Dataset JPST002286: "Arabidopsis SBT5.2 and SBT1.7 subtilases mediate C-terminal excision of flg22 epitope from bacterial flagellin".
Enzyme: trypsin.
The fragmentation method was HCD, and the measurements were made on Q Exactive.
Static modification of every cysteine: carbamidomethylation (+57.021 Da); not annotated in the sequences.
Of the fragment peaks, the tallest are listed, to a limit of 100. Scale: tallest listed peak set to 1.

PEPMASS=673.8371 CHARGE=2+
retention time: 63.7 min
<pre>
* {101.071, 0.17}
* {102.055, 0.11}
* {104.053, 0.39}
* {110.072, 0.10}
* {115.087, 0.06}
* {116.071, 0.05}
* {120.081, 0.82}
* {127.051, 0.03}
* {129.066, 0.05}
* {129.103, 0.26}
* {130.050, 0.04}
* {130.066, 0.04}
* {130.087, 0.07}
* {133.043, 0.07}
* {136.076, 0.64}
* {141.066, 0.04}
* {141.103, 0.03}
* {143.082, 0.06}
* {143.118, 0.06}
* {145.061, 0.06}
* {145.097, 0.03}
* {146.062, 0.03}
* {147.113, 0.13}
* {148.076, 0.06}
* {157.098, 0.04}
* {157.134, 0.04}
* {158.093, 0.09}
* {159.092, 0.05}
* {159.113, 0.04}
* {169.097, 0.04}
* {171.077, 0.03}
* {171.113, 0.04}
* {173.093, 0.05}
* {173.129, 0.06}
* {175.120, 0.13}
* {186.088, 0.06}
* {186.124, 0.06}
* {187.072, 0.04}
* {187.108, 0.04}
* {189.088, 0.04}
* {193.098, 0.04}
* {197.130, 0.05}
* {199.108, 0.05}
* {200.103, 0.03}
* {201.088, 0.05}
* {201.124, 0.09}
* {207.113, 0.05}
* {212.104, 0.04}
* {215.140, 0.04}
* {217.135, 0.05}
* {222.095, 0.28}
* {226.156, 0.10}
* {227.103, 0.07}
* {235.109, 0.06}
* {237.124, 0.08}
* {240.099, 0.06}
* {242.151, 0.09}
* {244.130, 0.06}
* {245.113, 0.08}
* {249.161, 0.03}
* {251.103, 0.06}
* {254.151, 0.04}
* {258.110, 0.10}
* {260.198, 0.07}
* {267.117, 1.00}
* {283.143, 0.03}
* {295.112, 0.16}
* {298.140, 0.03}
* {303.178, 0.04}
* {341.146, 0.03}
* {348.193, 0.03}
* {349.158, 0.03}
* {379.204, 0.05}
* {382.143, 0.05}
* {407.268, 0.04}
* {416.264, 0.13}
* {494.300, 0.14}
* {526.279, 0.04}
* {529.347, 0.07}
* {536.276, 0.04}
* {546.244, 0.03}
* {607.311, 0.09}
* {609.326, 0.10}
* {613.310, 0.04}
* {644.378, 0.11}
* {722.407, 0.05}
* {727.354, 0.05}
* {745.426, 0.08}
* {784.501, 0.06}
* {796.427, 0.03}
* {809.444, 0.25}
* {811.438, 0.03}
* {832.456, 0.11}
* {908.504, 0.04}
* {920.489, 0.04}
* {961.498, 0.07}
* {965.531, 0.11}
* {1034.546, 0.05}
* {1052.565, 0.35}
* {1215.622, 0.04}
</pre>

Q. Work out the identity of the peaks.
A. a2 (267.117), immonium F (120.081), immonium Y (136.076), immonium M (104.053), y10 (1052.565), y1-H2O (129.103), y7 (809.444), b2 (295.112), y4 (494.300), y1 (147.113), y9 (965.531), y5 (609.326), int SL (201.124), y1-NH3 (130.087), y2 (260.198), int SG (145.061), int SF (235.109), int SL-CO (173.129), int SGV (244.130), int YS (251.103), y6 (722.407), y10-H2O (1034.546), b3 (382.143), int SF-CO (207.113), int GV (157.098), y8 (908.504), y3 (407.268), int VS (187.108), int VS-H2O (169.097), y11 (1215.622), int VS-CO (159.113), int SG-H2O (127.051), int SFL (348.193)

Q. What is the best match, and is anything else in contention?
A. MYSGVSLDSFLK - 0.99